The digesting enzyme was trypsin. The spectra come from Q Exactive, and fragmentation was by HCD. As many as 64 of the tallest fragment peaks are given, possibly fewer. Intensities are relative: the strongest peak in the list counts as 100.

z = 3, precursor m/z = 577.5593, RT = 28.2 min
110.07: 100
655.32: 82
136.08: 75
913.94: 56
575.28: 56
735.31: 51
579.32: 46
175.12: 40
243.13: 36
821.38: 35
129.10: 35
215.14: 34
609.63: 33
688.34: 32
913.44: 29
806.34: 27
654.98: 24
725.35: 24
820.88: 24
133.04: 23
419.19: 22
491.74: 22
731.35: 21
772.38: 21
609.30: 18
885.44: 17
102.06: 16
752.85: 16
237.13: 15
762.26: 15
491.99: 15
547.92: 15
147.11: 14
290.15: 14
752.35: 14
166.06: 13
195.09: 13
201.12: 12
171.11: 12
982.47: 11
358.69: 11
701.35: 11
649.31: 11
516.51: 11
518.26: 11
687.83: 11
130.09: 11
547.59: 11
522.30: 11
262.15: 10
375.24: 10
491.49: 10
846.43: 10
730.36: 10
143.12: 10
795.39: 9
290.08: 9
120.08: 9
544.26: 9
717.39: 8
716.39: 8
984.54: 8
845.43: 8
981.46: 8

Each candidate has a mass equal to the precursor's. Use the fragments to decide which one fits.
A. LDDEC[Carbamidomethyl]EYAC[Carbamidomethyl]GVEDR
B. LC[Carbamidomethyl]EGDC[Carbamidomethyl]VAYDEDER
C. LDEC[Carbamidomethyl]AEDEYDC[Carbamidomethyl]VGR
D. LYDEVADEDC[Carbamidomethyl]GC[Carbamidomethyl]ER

Answer: A (LDDEC[Carbamidomethyl]EYAC[Carbamidomethyl]GVEDR).

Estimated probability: 0.99
Marked peaks:
| m/z | ion |
|---|---|
| 102.06 | Imm-E |
| 133.04 | Imm-C(cam) |
| 136.08 | Imm-Y |
| 175.12 | y1 |
| 201.12 | a2 |
| 290.15 | y2 |
| 419.19 | y3 |
| 518.26 | y4 |
| 575.28 | y5 |
| 735.31 | y6 |
| 762.26 | b6 |
| 806.34 | y7 |